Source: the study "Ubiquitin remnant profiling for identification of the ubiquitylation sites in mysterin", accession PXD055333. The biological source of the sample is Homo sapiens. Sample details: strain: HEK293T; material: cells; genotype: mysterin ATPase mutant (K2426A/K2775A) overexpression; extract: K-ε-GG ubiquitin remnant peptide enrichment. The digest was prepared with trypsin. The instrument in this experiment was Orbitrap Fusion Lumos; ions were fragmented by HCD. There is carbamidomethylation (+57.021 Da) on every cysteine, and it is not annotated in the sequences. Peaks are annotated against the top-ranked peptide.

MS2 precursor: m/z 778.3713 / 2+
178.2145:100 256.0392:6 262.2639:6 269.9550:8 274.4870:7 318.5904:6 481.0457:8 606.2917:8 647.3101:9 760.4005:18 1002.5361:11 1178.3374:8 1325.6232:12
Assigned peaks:
760.4005,y6
1325.6232,y9
1002.5361,y7
647.3101,y5
Likeliest peptide: MVYCK(+114.04)IDQTQR
Est. probability: 90%
Monoisotopic mass: 1554.7283 Da
Species: Homo sapiens
Precursor neutral mass: 1554.728 Da
Residues whose order the peaks leave open: M1-V2, Y3-C4, D7-R11